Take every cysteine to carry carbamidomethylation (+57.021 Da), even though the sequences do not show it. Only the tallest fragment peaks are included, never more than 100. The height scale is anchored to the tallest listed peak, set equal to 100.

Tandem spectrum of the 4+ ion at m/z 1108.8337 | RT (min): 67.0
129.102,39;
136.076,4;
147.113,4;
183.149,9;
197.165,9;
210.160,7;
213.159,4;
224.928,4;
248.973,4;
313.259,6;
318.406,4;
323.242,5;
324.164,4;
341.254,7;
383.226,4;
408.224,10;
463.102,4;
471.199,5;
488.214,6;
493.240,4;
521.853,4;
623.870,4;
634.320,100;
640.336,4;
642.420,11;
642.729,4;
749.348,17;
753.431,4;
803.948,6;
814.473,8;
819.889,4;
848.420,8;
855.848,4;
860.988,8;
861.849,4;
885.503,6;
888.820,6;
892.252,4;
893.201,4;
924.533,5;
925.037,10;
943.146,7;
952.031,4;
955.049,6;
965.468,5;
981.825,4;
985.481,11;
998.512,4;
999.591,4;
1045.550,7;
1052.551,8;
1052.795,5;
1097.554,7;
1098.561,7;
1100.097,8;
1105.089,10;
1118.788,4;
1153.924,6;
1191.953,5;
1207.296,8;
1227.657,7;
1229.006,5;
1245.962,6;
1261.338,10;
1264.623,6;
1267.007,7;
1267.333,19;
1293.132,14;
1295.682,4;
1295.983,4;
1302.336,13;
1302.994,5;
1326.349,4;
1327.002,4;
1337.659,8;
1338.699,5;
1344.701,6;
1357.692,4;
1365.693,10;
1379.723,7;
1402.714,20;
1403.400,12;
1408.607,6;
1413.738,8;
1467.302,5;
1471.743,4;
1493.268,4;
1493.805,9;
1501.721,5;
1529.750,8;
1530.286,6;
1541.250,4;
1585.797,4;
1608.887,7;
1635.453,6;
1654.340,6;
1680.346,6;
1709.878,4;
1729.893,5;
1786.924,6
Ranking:
1) KVLTSLGDAIKHLDDLKGTFAQLSELHCDKLHVDPENFK (prob. 0.90)
Modifications: only the fixed ones | Cleavages seen: 16 of 38 | From protein: Hemoglobin subunit gamma-2 (HBG2, P69892) | Position in protein: 67-105 | Protein's organism: Homo sapiens | Precursor neutral mass: 4431.306 Da
Annotated peaks: y1 (147.113), y3 (408.224), y5 (634.320), y6 (749.348), y7 (848.420), y8 (985.481), y8 2+ (493.240), y9 (1098.561), y12 (1501.721), y13 2+ (819.889), y21 2+ (1264.623), y22 2+ (1293.132), y24 2+ (1413.738), b3 (341.254), b6 (642.420), b8 (814.473), b9 (885.503), b15 2+ (803.948), b17 2+ (924.533), b34 3+ (1267.007), y1-H2O (129.102), b2-H2O (210.160), b3-H2O (323.242), b12-NH3 2+ (623.870), a3 (313.259), internal PENF (488.214), b17 2+ iso1 (925.037), b34 3+ iso1 (1267.333)

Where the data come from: Sampled organism(s): Homo sapiens. The sample: clinical group: histologically normal; time: fetal; material: ovary; extract: basic reversed-phase peptide fractionation; method: basic reversed-phase fractionation, LTQ Orbitrap Elite; fraction: 03. The proteins had been digested by trypsin. Spectra were acquired by HCD fragmentation.